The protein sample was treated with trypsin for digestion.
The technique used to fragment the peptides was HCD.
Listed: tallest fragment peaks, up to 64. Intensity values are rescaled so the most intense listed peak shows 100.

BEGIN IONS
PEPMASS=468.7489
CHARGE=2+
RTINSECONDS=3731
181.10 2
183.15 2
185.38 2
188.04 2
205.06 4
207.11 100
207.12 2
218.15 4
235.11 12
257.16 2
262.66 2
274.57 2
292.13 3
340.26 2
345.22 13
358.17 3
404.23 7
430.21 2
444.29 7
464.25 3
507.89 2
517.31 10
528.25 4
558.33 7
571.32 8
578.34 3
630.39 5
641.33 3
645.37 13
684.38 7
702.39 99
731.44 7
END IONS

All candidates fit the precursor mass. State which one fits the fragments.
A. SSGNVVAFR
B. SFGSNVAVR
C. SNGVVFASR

Best fit: B
b and y ions matched to peaks: 0 for A, 7 for B and 1 for C.

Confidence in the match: confident
Explained peaks: 345.22 y3, 444.29 y4, 558.33 y5, 645.37 y6, 702.39 y7, 235.11 b2, 292.13 b3, 257.16 y2-17, 684.38 y7-18, 207.11 a2, 358.17 internal GSNV